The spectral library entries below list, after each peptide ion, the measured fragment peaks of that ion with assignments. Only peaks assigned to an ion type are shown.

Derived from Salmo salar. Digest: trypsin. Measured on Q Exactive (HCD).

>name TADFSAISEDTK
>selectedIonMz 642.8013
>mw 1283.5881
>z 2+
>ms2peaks
[120.081 26] "imm. F"
[129.102 24] "y1-H2O"
[130.086 19] "y1-NH3"
[145.097 100] "a2"
[147.113 39] "y1"
[173.092 63] "b2"
[248.160 26] "y2"
[288.117 47] "b3"
[363.189 10] "y3"
[579.259 26] "y5"
[692.344 15] "y6"
[763.383 16] "y7"
[850.413 29] "y8"
[997.477 8] "y9"
[1112.507 14] "y10"
$$$$
Assignment confidence: confident

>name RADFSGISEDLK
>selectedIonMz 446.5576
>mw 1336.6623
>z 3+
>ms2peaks
[102.055 16] "imm. E"
[120.081 73] "imm. F"
[129.102 100] "y1-H2O"
[130.086 52] "y1-NH3"
[147.113 73] "y1"
[260.196 27] "y2"
[280.136 10] "b5-H2O++"
[343.173 43] "b3"
[490.240 16] "b4"
[559.266 14] "b5-H2O"
[591.299 40] "y5"
[606.300 14] "a6"
[634.292 39] "b6"
$$$$
Assignment confidence: probable